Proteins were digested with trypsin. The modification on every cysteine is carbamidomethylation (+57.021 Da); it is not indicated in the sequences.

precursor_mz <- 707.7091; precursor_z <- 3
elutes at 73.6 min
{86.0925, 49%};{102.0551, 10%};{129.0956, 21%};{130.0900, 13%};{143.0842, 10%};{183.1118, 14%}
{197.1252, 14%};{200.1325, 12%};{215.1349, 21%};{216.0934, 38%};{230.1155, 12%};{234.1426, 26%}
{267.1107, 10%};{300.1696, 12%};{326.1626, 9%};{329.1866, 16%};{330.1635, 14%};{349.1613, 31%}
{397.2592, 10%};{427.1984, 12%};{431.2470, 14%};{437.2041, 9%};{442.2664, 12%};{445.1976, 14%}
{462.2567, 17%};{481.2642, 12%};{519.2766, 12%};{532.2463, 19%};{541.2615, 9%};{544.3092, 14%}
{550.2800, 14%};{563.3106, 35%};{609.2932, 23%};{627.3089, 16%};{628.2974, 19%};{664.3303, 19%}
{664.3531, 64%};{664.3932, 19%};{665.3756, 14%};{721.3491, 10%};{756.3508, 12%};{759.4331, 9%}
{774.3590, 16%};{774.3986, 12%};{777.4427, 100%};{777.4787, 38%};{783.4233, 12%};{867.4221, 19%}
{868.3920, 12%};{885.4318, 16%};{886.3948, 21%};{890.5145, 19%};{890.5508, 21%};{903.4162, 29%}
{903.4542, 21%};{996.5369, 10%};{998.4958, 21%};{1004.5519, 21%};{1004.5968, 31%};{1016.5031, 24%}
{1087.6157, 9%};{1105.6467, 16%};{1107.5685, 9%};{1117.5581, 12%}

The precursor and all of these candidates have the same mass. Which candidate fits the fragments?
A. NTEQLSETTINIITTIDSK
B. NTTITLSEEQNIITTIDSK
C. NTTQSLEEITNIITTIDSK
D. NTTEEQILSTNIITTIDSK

Candidate C. The number of matched b and y ions is 9 for A, 8 for B, 13 for C and 9 for D.

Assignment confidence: high
Matched peaks:
- y2 +SK, 234.1426
- y4 +ID, 462.2567
- y5 +T, 563.3106
- y6 +T, 664.3531
- y7 +I, 777.4427
- y8 +I, 890.5145
- y9 +N, 1004.5519
- b4, 445.1976
- b5 +S, 532.2463
- b7 +LE, 774.3590
- b8 +E, 903.4162
- b9 +I, 1016.5031
- b10 +T, 1117.5581
- y7-H2O, 759.4331
- y10-H2O, 1087.6157
- y10-H2O^2, 544.3092
- y12-H2O^2, 665.3756
- b4-H2O, 427.1984
- b6-H2O, 627.3089
- b6-NH3, 628.2974
- b7-H2O, 756.3508
- b8-NH3, 886.3948
- b9-H2O, 998.4958
- internal TQ, 230.1155
- internal ITNI, 442.2664
- imm(E), 102.0551